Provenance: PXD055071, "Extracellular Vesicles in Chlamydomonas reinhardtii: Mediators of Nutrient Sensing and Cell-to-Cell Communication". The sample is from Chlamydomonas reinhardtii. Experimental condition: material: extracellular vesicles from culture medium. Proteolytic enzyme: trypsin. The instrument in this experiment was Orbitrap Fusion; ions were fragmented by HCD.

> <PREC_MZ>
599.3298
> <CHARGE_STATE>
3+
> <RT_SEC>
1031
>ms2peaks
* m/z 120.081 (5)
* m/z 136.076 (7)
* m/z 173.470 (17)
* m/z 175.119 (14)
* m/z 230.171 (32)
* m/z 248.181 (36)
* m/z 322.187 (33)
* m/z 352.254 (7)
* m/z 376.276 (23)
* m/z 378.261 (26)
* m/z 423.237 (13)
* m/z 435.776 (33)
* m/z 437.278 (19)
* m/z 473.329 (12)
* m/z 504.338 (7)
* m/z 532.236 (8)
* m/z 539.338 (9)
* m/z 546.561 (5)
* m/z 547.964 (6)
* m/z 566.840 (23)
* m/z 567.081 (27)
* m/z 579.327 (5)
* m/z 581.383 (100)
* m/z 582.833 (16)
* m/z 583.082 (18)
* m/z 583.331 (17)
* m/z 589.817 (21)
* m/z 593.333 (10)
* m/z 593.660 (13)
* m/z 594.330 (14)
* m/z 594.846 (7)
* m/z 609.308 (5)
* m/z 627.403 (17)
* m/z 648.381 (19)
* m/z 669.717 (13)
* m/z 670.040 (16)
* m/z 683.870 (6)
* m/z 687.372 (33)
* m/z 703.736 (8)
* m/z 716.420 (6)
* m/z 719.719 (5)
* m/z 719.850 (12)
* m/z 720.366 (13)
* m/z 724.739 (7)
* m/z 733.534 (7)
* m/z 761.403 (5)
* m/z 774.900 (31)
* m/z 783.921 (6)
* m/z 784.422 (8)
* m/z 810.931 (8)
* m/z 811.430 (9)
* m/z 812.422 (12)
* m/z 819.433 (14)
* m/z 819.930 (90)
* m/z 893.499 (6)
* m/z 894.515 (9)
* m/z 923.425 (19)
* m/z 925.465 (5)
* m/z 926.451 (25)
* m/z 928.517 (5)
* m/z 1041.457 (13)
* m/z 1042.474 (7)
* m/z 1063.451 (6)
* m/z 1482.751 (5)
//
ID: [TMT6plex]-AEFYADDK[TMT6plex]K[TMT6plex] with a sodium ion in place of a proton (+21.982 Da); the site is not settled
Estimated probability: 0.30
Alternative assignments: something else (0.70)
Measured neutral mass: 1794.968 Da
Assignments:
- 120.081: imm(F)
- 136.076: imm(Y)
- 230.171: whole tag
- 376.276: y1+
- 435.776: y3++
- 593.333: parent-H2O+++
- 593.660: parent-NH3+++
- 683.870: y7++
- 733.534: y2+
- 811.430: b5+
- 926.451: b6+
- 1063.451: b7+